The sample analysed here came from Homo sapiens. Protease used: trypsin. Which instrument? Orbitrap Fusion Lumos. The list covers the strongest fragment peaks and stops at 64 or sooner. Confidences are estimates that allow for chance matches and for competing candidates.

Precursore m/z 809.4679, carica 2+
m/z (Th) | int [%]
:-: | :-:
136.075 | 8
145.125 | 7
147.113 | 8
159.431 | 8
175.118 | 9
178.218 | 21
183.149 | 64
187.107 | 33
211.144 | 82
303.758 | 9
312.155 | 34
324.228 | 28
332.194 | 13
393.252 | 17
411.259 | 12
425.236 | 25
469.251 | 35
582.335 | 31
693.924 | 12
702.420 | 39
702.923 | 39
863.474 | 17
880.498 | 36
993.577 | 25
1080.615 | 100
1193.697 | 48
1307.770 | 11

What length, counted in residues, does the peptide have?
15 residues in total.

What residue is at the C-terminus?
K, lysine.

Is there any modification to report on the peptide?
No, nothing to report.

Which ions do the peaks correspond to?
* 147.113 = y1 +K
* 332.194 = y3 +NA
* 469.251 = y4 +H
* 582.335 = y5 +L
* 880.498 = y8 +ANI
* 993.577 = y9 +L
* 1080.615 = y10 +S
* 1193.697 = y11 +I
* 702.420 = y13^2 +PL
* 312.155 = b3 +DVP
* 425.236 = b4 +L
* 863.474 = y8-NH3
* 187.107 = a2
* 183.149 = int PL-CO
* 211.144 = int PL
* 324.228 = int PLI
* 411.259 = int PLIS
* 702.923 = y13^2 iso1

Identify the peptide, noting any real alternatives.
- DVPLISLANILHNAK (0.99)

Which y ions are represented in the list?
y1, y3, y4, y5, y8, y9, y10, y11 and y13.

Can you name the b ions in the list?
b3 and b4.